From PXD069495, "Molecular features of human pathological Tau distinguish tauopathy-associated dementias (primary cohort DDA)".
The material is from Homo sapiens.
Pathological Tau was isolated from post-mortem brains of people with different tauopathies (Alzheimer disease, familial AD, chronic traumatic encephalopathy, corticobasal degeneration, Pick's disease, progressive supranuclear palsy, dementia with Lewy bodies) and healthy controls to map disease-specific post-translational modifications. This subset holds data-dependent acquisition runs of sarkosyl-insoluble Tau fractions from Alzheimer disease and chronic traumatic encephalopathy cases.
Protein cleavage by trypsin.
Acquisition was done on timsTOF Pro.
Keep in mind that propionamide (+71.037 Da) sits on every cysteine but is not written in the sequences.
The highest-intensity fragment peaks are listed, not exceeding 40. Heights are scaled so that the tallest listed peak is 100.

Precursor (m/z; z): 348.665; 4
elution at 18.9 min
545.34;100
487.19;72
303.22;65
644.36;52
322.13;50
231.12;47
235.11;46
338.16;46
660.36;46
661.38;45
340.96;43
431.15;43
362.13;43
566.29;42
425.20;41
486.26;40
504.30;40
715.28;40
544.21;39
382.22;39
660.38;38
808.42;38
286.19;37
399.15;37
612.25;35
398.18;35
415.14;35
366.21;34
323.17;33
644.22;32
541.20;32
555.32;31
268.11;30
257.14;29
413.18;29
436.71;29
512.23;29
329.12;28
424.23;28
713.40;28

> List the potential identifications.
CSHFDADEIKR
Conf.: 0.99

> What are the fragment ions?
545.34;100 y4+
487.19;72 unknown
303.22;65 y2+
644.36;52 unknown
322.13;50 unknown
231.12;47 unknown
235.11;46 unknown
338.16;46 unknown
660.36;46 unknown
661.38;45 unknown
340.96;43 unknown
431.15;43 internal-DADE
362.13;43 unknown
566.29;42 unknown
425.20;41 unknown
486.26;40 internal-DEIK
504.30;40 unknown
715.28;40 unknown
544.21;39 unknown
382.22;39 unknown
660.38;38 y5+
808.42;38 unknown
286.19;37 y2-NH3+
399.15;37 b3+
612.25;35 unknown
398.18;35 unknown
415.14;35 unknown
366.21;34 y6++
323.17;33 unknown
644.22;32 unknown
541.20;32 unknown
555.32;31 unknown
268.11;30 unknown
257.14;29 unknown
413.18;29 unknown
436.71;29 unknown
512.23;29 unknown
329.12;28 unknown
424.23;28 unknown
713.40;28 y6-H2O+

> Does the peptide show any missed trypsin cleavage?
1 missed, following K10.